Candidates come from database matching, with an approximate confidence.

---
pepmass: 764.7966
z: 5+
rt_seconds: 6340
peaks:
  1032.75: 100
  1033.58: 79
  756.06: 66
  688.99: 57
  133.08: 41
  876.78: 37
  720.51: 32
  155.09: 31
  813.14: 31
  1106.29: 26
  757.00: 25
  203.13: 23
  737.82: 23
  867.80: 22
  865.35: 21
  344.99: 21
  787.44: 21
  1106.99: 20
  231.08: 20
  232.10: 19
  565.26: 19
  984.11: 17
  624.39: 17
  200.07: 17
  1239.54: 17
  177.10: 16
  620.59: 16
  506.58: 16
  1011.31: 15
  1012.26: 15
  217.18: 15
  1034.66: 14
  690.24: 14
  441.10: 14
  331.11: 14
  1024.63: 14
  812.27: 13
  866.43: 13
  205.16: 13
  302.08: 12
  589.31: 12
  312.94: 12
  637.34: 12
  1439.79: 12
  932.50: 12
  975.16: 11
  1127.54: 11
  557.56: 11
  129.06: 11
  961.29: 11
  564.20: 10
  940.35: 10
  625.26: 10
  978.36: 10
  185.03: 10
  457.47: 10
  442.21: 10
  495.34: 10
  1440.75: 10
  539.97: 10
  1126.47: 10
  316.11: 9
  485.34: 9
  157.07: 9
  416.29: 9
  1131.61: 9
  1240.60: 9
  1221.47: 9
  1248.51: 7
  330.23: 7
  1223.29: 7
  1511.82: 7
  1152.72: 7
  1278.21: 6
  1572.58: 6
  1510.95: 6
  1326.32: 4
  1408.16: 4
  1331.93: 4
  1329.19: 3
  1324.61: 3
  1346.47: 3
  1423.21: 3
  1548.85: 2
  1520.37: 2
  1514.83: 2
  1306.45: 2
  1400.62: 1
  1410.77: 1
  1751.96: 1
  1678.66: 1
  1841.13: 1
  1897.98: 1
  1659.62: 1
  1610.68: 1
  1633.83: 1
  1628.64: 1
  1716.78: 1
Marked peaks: y1-H2O = 129.06; a2 = 203.13; b2 = 231.08; b3 = 302.08; y9^2 = 506.58; a5 = 565.26; y11^2 = 620.59; y19^3 = 688.99; y13^2 = 720.51; y20^3 = 737.82; y14^2 = 756.06; y7 = 787.44; b8 = 865.35; b8 M+1 = 866.43; y16^2 = 876.78; y17^2 = 940.35; y18-H2O^2 = 975.16; b9 = 978.36; y18^2 = 984.11; y9 = 1011.31; y19^2 = 1032.75; y20^2 = 1106.29; y10 = 1126.47; y22^2 or y11-H2O = 1221.47; y11 = 1239.54; y11 M+1 = 1240.60; b12-NH3 = 1248.51; y23^2 = 1278.21; y13 = 1439.79; y13 M+1 = 1440.75; y14 = 1510.95; y16 = 1751.96
ID: VMAQYASNITSVLCQFPSQQIASILDSHAATLQRK
Probability: 99%
Other possibilities: none in contention
Monoisotopic mass: 3818.9448 Da | Mass error: +0.5 ppm | Explained intensity: 47% | Cleavages seen: 16 of 34 | From protein: acetyl-CoA carboxylase (LOC108715603, A0A1L8HZX3) | Species: Xenopus laevis | Precursor neutral mass: 3818.947 Da | Residues the ladder does not order: V1-M2, Q4-N8, T10-V12, L13-Q15, Q20-I21, S23-I24, S27-H28, A29-K35

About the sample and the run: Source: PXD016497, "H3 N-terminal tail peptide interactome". Origin (species): Xenopus laevis. Sample details: material: egg extract; extract: biotinylated H3.3 N-terminal tail peptide pull-down, streptavidin beads. The protease used was trypsin. Recorded with HCD fragmentation (instrument: Orbitrap Fusion). MS2 resolution: low (0.5 m/z tolerance).